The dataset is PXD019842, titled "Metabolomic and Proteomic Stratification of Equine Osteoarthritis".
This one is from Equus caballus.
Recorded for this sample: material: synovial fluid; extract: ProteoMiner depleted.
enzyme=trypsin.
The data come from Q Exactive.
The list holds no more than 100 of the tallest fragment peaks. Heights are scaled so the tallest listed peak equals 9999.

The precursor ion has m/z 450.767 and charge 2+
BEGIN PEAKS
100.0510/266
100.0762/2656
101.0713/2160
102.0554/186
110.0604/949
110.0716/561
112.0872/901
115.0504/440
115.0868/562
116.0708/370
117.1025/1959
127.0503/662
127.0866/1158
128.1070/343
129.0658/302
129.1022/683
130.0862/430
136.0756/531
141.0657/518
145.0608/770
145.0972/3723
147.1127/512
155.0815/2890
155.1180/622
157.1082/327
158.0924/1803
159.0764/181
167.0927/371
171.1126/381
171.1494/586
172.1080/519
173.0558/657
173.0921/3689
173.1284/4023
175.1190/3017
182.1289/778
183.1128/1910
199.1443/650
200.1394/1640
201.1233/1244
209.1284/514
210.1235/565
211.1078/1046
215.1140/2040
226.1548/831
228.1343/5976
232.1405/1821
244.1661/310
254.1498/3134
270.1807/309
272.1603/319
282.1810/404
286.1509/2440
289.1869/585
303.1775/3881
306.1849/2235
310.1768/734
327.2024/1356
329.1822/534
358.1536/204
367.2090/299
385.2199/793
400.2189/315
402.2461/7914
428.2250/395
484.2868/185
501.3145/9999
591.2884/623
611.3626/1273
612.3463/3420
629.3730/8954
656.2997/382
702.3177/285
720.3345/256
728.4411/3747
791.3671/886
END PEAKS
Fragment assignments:
y1 +R	175.12
y2 +G	232.14
y3 +A	303.18
y4 +V	402.25
y5 +V	501.31
y6 +Q	629.37
y7 +V	728.44
b2 +AT	173.09
b3 +V	272.16
b4 +Q	400.22
y1-H2O	157.11
y1-NH3	158.09
y2-NH3	215.11
y3-NH3	286.15
y4-NH3	385.22
y5-NH3	484.29
y6-NH3	612.35
b2-H2O	155.08
b3-H2O	254.15
a2	145.10
a3	244.17
internal AG	129.07
internal VA	171.11
internal VV-CO	171.15
internal TV-CO	173.13
internal TV-H2O	183.11
internal VV	199.14
internal VQ-CO	200.14
internal TV	201.12
internal VQ	228.13
internal VVA	270.18
internal VQV	327.20
internal TVQ	329.18
immonium Q	101.07
immonium R-NH3	112.09
First choice: ATVQVVAGR (0.99)
PTMs: none
Molecular formula: C38H69N13O12
Calculated mass: 899.5189 Da
Intensity explained: 75%
Cleavages seen: 7 of 8
From protein: Thiol proteinase inhibitor (KNG1, A0A5F5PUE2)
Protein positions: 309-317
Precursor neutral mass: 899.519 Da
Residues whose order the peaks leave open: A1-T2